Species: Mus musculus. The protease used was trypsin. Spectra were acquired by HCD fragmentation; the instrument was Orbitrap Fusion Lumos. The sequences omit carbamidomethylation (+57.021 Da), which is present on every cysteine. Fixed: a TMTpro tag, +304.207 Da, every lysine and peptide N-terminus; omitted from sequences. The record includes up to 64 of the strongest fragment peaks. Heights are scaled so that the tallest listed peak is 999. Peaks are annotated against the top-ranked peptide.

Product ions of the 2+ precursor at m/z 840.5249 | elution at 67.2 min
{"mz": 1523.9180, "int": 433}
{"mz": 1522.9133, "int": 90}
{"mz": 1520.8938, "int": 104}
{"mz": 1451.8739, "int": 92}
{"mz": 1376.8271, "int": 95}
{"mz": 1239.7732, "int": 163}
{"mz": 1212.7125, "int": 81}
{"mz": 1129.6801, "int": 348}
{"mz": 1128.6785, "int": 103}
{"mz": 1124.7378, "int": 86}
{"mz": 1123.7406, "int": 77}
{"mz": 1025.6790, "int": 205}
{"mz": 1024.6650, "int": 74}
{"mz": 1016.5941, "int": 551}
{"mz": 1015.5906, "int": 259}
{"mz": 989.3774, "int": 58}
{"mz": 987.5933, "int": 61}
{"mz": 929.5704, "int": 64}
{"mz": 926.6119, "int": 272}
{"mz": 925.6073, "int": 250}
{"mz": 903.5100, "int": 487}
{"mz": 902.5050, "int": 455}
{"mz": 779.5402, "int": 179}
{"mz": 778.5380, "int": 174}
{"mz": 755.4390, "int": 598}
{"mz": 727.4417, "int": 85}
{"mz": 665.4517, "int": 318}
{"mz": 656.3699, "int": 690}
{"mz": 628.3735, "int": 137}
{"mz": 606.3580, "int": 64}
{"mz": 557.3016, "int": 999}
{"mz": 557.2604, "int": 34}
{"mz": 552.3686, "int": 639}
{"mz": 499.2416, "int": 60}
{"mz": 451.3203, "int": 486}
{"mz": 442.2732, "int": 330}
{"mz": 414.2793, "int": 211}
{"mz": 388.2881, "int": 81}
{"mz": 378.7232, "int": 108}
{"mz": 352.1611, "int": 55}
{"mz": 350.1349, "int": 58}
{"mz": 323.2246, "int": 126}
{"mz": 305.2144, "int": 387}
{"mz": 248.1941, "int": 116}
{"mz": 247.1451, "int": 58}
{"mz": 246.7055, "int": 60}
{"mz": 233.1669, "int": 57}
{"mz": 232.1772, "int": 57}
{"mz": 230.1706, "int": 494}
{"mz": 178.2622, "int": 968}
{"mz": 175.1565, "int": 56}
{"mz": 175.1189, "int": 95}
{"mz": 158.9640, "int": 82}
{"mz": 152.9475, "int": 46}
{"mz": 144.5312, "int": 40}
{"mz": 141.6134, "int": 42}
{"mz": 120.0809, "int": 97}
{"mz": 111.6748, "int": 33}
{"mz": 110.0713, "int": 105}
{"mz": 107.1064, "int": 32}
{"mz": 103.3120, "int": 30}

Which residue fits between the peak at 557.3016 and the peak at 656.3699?
A difference of 99.0683 is observed; it matches valine (V), residue mass 99.0684.

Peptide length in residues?
Its length is 9 residues.

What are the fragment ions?
451.3203 y(1) +K
552.3686 y(2) +T
665.4517 y(3) +I
778.5380 y(4) +L
925.6073 y(5) +F
1024.6650 y(6) +V
1123.7406 y(7) +V
442.2732 b(1) +H
557.3016 b(2) +D
656.3699 b(3) +V
755.4390 b(4) +V
902.5050 b(5) +F
1015.5906 b(6) +L
1128.6785 b(7) +I
606.3580 b(8)-H2O++
414.2793 a(1)
628.3735 a(3)
727.4417 a(4)
987.5933 a(6)
247.1451 int VF
110.0713 imm(H)
120.0809 imm(F)
305.2144 intact tag
903.5100 b(5) iso1
926.6119 y(5) iso1
1124.7378 y(7) iso1

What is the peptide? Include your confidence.
HDVVFLITK
Match confidence: confident

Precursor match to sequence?
Calc. m/z 840.5206, error +5.1 ppm.

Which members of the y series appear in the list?
y1, y2, y3, y4, y5, y6 and y7.